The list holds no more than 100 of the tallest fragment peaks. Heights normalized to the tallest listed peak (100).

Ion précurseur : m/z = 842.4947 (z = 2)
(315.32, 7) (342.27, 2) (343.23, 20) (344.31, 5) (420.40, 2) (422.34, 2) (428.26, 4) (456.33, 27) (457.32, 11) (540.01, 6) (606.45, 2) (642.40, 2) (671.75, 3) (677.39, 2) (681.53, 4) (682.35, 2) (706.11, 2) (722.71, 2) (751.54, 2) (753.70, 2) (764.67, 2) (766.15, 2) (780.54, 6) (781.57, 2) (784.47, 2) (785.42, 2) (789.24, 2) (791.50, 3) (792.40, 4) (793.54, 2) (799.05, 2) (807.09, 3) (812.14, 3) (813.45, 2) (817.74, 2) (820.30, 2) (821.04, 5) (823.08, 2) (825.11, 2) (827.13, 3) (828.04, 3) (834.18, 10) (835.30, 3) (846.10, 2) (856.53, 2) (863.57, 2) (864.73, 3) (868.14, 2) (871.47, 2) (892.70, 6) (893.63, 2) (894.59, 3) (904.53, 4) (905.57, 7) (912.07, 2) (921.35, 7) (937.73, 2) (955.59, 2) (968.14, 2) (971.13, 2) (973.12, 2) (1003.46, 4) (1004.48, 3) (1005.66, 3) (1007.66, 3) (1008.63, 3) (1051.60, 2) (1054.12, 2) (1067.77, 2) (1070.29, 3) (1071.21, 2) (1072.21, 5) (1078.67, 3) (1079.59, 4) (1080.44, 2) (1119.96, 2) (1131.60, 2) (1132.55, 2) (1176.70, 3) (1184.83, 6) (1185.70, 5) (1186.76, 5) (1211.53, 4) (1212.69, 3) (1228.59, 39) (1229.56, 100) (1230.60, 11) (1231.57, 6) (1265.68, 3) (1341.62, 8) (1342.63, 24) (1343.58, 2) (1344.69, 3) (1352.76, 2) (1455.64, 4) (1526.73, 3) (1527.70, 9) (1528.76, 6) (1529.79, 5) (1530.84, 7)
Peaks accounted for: y7 = 791.50, y8 +L = 904.53, y9 +V = 1003.46, y11 +PQ = 1228.59, y12 +L = 1341.62, b1 +[TMT6plex]-L = 343.23, b2 +L = 456.33, b4 +PQ = 681.53, b5 +V = 780.54, b6 +L = 893.63, b7 +N = 1007.66, b8 +A = 1078.67, y11-NH3 = 1211.53, a1 = 315.32, a2 = 428.26, prec-NH3 2+ = 834.18, b2 iso1 = 457.32, b4 iso1 = 682.35, b5 iso1 = 781.57, y9 iso1 = 1004.48, y11-NH3 iso1 = 1212.69
Assignment: [TMT6plex]-LLPQVLNAWSTGR
Chance of being right: 99%
Other contenders: none found
Mods: a TMT 6/10/11-plex tag on the N-terminus; Molecular formula: C74[13C]4H127N20[15N]O20; Monoisotopic mass: 1682.9671 Da; Precursor error: +4.6 ppm; Intensity explained: 32%; Bond coverage: 7 of 12; Source protein: Proline-, glutamic acid- and leucine-rich protein 1 (Pelp1, Q9DBD5); Protein positions: 402-414; Measured neutral mass: 1682.975 Da

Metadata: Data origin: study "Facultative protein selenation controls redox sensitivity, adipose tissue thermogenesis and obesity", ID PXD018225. The material is from Mus musculus. The proteins underwent trypsin digestion. Recorded with CID fragmentation (instrument: LTQ Orbitrap Velos). MS2 resolution: low (0.5 m/z tolerance).